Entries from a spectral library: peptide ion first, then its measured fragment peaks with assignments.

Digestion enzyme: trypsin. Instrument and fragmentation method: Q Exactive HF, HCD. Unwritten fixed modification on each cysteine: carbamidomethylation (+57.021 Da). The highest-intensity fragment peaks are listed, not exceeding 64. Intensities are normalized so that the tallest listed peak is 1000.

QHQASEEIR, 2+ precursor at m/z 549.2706
pic 80.674 intensité 43, pic 84.045 intensité 76 = imm E-H2O, pic 84.081 intensité 36, pic 86.097 intensité 69 = imm L/I, pic 101.071 intensité 128 = a1, pic 110.071 intensité 408 = imm H, pic 115.087 intensité 40, pic 116.070 intensité 41, pic 138.067 intensité 48, pic 147.376 intensité 36,
pic 155.093 intensité 46, pic 156.114 intensité 43, pic 158.092 intensité 53 = y1-NH3, pic 166.061 intensité 75, pic 175.119 intensité 347 = y1, pic 176.081 intensité 48, pic 199.162 intensité 34, pic 219.972 intensité 695, pic 220.119 intensité 565, pic 221.103 intensité 676,
pic 231.086 intensité 52, pic 248.114 intensité 613 = b2-H2O, pic 249.098 intensité 1000 = b2-NH3, pic 266.124 intensité 275 = b2, pic 271.176 intensité 55 = y2-NH3, pic 286.529 intensité 35, pic 288.202 intensité 580 = y2, pic 302.628 intensité 65, pic 346.125 intensité 44 = SEE internal, pic 349.163 intensité 86,
pic 376.173 intensité 103 = b3-H2O, pic 377.157 intensité 360 = b3-NH3, pic 394.179 intensité 49 = b3, pic 417.245 intensité 108 = y3, pic 438.254 intensité 38, pic 447.207 intensité 39 = b4-H2O, pic 448.189 intensité 81 = b4-NH3, pic 459.212 intensité 41, pic 467.725 intensité 92, pic 468.218 intensité 49,
pic 485.240 intensité 113 = y8^2, pic 531.757 intensité 58, pic 532.244 intensité 109, pic 540.266 intensité 409 = prec-H2O^2, pic 541.257 intensité 45, pic 546.287 intensité 77 = y4, pic 633.321 intensité 331 = y5, pic 687.354 intensité 47, pic 704.356 intensité 717 = y6, pic 792.326 intensité 82 = b7-H2O,
pic 814.404 intensité 140 = y7-H2O, pic 815.391 intensité 357 = y7-NH3, pic 816.383 intensité 88, pic 832.417 intensité 836 = y7
ID confidence: confident, 99%